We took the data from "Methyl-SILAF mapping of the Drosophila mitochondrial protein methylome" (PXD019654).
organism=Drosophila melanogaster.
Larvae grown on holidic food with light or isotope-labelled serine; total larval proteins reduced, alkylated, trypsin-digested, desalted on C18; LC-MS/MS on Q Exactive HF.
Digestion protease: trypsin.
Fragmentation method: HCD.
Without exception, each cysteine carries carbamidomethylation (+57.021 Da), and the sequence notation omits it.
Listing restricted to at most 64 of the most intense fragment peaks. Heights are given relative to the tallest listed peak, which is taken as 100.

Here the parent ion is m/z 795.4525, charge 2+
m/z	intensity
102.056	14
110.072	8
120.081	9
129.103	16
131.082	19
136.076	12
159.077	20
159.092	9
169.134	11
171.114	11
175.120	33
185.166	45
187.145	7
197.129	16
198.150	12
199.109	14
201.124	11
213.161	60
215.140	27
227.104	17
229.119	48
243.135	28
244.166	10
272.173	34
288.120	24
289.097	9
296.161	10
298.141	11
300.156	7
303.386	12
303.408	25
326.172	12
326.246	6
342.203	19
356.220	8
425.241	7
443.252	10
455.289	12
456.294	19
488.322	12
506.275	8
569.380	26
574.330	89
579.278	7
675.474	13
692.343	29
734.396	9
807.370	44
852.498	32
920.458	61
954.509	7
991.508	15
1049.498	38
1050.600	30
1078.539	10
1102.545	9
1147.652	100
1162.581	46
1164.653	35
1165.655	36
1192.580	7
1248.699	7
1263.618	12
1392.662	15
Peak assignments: 175.120 y1; 456.294 y4; 569.380 y5; 852.498 y8; 1050.600 y10; 1147.652 y11; 574.330 y11++; 1248.699 y12; 229.119 b2; 342.203 b3; 443.252 b4; 425.241 b4-H2O; 201.124 a2; 296.161 int TPP; 300.156 int ADI; 326.172 int DIP; 579.278 int PPTPAD; 102.056 imm. E
Rank 1: VELTPPTPADIPAIR
Est. probability: 0.99
Elemental formula: C72H120N18O22; Theoretical neutral mass: 1588.8825 Da; Mass error: +5.0 ppm; Bonds covered: 8 of 14; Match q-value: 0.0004; Protein match: ATP synthase subunit g (ATPsynG, Q9VKM3); Position in protein: 32-46; Organism: Drosophila melanogaster; Precursor neutral mass: 1588.890 Da